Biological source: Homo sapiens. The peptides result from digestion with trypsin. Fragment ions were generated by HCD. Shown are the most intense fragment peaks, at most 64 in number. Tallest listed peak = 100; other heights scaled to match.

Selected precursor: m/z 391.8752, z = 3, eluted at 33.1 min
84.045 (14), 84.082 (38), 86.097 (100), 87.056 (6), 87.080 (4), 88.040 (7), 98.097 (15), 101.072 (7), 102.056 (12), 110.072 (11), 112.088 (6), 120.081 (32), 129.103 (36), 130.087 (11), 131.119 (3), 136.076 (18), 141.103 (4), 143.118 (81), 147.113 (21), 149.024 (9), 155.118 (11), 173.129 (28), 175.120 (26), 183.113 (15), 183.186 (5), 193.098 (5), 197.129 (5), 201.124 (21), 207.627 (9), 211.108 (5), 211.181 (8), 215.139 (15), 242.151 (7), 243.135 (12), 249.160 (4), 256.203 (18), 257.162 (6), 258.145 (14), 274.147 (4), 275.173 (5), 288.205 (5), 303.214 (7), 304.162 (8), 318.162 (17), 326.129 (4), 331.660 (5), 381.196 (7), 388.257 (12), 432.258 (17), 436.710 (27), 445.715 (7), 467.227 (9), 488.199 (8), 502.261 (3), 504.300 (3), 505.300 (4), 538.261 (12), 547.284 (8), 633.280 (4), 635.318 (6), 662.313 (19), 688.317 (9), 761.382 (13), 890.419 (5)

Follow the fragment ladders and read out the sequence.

Precursor: m/z 391.8752; charge: 3+; neutral mass: 1172.604 Da.

Stepping through the y ions from the C-terminus, beginning from water plus a proton (19.018):
y1 147.113: +128.095 = K
y2 303.214: +156.101 = R
y3 432.258: +129.044 = E
y4 547.284: +115.026 = D
y5 662.313: +115.029 = D
y6 761.382: +99.069 = V
y7 890.419: +129.037 = E
Spacing between the final y ion and MH+: 283.19 = an unassigned stretch

What the steps support is [283.19 Da]EVDDERK; they leave the rest open.

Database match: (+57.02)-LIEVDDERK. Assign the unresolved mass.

283.19 = (+57.02)-LI (calculated 283.190)
Its calculated mass is 1172.604 Da, and the precursor gives 1172.604.

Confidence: 90%
Annotation: 86.097: imm. L/I, 143.118: a1, 84.082: imm. K-NH3, 129.103: y1-H2O, 436.710: y7-H2O^2, 147.113: y1, 662.313: y5, 256.203: a2, 432.258: y3, 215.139: int IE-CO, 84.045: imm. E-H2O, 761.382: y6, 102.056: imm. E, 243.135: int IE, 130.087: y1-NH3, 207.627: y3-H2O^2, 547.284: y4, 88.040: imm. D, 445.715: y7^2, 381.196: y6^2, 303.214: y2, 112.088: imm. R-NH3, 890.419: y7, 331.660: y5^2, 274.147: y4^2, 502.261: y8^2